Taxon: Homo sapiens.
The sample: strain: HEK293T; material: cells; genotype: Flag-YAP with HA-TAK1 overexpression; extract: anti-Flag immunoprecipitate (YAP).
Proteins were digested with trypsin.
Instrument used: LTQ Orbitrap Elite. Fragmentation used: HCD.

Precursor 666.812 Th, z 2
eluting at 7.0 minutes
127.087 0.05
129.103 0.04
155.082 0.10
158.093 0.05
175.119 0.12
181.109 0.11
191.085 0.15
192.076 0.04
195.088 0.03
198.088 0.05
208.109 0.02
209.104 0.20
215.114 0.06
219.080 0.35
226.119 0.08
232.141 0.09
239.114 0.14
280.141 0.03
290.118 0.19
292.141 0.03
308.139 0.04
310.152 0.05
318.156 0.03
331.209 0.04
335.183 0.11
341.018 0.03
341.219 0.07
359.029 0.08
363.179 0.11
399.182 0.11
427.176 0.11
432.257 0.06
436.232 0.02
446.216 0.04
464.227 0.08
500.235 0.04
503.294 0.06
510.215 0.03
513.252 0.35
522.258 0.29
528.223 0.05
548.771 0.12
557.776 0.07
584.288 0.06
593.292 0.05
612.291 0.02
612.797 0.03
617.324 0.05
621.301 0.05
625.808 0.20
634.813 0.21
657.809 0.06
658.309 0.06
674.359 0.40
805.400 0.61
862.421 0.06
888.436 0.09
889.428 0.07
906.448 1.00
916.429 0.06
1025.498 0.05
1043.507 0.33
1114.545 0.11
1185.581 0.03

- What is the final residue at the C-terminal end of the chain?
  Arginine (R).

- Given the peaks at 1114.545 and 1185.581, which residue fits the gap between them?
  Between the peaks lies a gap of 71.036, matching alanine (A), for which the residue mass is 71.037.

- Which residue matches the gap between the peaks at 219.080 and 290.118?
  The residue mass of alanine (A) is 71.037, which matches the gap of 71.038.

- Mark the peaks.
  175.119 is y1+, 232.141 is y2+, 331.209 is y3+, 432.257 is y4+, 503.294 is y5+, 674.359 is y7+, 805.400 is y8+, 906.448 is y9+, 1043.507 is y10+, 522.258 is y10++, 1114.545 is y11+, 557.776 is y11++, 1185.581 is y12+, 593.292 is y12++, 219.080 is b2+, 290.118 is b3+, 427.176 is b4+, 528.223 is b5+, 158.093 is y1-NH3+, 215.114 is y2-NH3+, 888.436 is y9-H2O+, 889.428 is y9-NH3+, 1025.498 is y10-H2O+, 513.252 is y10-H2O++, 548.771 is y11-H2O++, 584.288 is y12-H2O++, 155.082 is b2-CH4SO+, 226.119 is b3-CH4SO+, 363.179 is b4-CH4SO+, 464.227 is b5-CH4SO+, 510.215 is b5-H2O+, 191.085 is a2+, 399.182 is a4+, 634.813 is precursor-CH4SO++, 657.809 is precursor-H2O++, 181.109 is internal-AH-CO, 209.104 is internal-AH, 239.114 is internal-HT, 280.141 is internal-AAH, 292.141 is internal-AHT-H2O, 310.152 is internal-AHT, 658.309 is precursor-H2O++ isotope

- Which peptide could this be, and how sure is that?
  * M[Oxidation]AAHTMGNATVGR	0.99